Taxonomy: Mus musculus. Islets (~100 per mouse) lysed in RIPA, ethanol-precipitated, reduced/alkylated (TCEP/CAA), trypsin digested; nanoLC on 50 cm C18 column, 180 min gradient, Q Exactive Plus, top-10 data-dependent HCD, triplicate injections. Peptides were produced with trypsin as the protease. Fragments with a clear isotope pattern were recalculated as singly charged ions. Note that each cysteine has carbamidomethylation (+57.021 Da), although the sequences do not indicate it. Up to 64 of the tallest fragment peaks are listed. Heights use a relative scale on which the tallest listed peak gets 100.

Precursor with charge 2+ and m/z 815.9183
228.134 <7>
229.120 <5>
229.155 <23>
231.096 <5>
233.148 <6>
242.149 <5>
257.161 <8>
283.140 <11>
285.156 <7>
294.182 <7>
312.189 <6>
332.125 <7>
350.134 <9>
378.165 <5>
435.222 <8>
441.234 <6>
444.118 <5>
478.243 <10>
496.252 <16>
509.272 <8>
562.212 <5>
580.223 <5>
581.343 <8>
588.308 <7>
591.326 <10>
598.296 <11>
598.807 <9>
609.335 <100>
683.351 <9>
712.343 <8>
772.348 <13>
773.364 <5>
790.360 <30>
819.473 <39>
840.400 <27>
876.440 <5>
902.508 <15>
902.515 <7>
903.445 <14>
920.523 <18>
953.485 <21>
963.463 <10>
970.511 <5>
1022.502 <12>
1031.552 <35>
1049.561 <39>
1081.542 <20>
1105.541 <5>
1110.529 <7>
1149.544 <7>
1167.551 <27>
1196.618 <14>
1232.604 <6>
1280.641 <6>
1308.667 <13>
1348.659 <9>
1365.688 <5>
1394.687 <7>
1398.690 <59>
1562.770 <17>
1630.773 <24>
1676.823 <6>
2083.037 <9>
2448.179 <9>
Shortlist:
- HASSILPITEFSDIT - 99%
Molecular formula: C73H115N17O25
Precursor mass error: -1.8 ppm
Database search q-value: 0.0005
From protein: Lamina-associated polypeptide 2, isoforms beta/delta/epsilon/gamma (Tmpo, Q61029)
Protein's organism: Mus musculus
Specificity: one end was not made by the enzyme
Fragment ions:
ion	m/z
DI internal	229.120
TE internal	231.096
y2+	233.148
FSD-H2O internal	332.125
FSD internal	350.134
TEF internal	378.165
PITE internal	441.234
b5-H2O+	478.243
b5+	496.252
a6+	581.343
b6-H2O+	591.326
b6+	609.335
b8+	819.473
b9-H2O+	902.508
b9+	920.523
y9+	1022.502
b10-H2O+	1031.552
b10+	1049.561
b13+	1398.690